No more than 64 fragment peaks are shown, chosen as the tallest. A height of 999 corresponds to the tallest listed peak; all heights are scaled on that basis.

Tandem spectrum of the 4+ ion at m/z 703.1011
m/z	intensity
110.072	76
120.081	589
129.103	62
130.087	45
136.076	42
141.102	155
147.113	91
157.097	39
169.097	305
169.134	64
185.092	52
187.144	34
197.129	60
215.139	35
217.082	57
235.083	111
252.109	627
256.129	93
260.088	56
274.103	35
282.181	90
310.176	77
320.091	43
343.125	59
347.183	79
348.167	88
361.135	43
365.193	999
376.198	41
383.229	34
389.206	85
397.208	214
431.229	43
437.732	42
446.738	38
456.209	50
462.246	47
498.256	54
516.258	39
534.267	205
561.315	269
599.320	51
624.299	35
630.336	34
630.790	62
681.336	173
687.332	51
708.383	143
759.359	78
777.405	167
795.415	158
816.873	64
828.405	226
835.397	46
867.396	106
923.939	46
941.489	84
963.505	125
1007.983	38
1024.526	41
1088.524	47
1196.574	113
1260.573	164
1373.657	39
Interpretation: NHIPVFSPALTDGSLGDM(+15.99)IFFHSYK - 0.99
Modified residues: oxidation on M18
Calculated mass: 2808.3581 Da
Bonds covered: 21 of 24
From protein: Deoxyhypusine synthase (DHPS, P49366)
Residues: 227-251
Precursor neutral mass: 2808.375 Da
Fragment annotation:
110.072	76	Imm-H
120.081	589	Imm-F
129.103	62	y1-H2O
130.087	45	y1-NH3
136.076	42	Imm-Y
141.102	155	int. PA-CO
147.113	91	y1
157.097	39	int. SP-CO
169.097	305	int. PA
169.134	64	int. PV-CO
185.092	52	int. SP
187.144	34	int. LT-CO
197.129	60	int. PV
215.139	35	int. LT
217.082	57	int. TD
235.083	111	b2-NH3
252.109	627	b2
256.129	93	int. SPA
260.088	56	int. DGS
274.103	35	int. TDG
282.181	90	int. PAL
310.176	77	y2
320.091	43	int. GDM(+15.99)
343.125	59	?
347.183	79	b3-H2O
348.167	88	b3-NH3
361.135	43	int. TDGS
365.193	999	b3
376.198	41	?
383.229	34	int. PALT
389.206	85	b7-H2O²⁺
397.208	214	y3
431.229	43	int. PVFS
437.732	42	b8-H2O²⁺
446.738	38	b8²⁺
456.209	50	?
462.246	47	b4
498.256	54	int. PALTD
516.258	39	y4-H2O
534.267	205	y4
561.315	269	b5
599.320	51	int. PVFSPA
624.299	35	?
630.336	34	?
630.790	62	y10²⁺
681.336	173	y5
687.332	51	y11²⁺
708.383	143	b6
759.359	78	y13²⁺
777.405	167	b7-H2O
795.415	158	b7
816.873	64	y14²⁺
828.405	226	y6
835.397	46	y15-CH4SO²⁺
867.396	106	y15²⁺
923.939	46	y16²⁺
941.489	84	y7
963.505	125	b9
1007.983	38	y18²⁺
1024.526	41	y8-CH4SO
1088.524	47	y8
1196.574	113	y10-CH4SO
1260.573	164	y10
1373.657	39	y11

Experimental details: Material from Homo sapiens was analysed. Recorded for this sample: strain: HEK293; material: cells; fraction: 05. The digest was prepared with trypsin. Fragmentation | HCD.